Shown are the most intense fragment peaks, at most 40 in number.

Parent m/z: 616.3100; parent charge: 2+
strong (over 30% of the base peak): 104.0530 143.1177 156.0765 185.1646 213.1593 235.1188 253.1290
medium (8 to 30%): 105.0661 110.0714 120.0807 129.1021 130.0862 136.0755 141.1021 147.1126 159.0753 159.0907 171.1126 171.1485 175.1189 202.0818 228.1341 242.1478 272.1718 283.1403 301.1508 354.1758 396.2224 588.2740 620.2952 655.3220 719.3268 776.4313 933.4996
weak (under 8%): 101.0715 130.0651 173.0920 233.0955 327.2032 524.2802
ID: VLNSVMSFTPH - firm, 99%
Mods: none; Elemental formula: C55H86N14O16S; Theoretical neutral mass: 1230.6067 Da; Matched intensity: 62%; Residues whose order the peaks leave open: V1-L2, S4-V5, S7-F8
Fragment ions: {"156.0765": "y1", "253.1290": "y2", "354.1758": "y3", "588.2740": "y5", "719.3268": "y6", "213.1593": "b2", "327.2032": "b3", "235.1188": "y2-H2O", "396.2224": "b4-H2O", "185.1646": "a2", "202.0818": "int. NS", "228.1341": "int. LN", "283.1403": "int. NSV-H2O", "301.1508": "int. NSV", "104.0530": "imm. M", "110.0714": "imm. H", "120.0807": "imm. F"}

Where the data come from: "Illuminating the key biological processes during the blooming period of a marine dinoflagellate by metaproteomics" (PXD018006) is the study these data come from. The sample was prepared from Prorocentrum donghaiense. The sample: material: cells (field phytoplankton); setting: coastal sea, dinoflagellate bloom area; extract: tryptic peptides, high-pH reversed-phase fraction. Cleavage enzyme: trypsin. Fragment spectra were generated by HCD and measured on Q Exactive HF.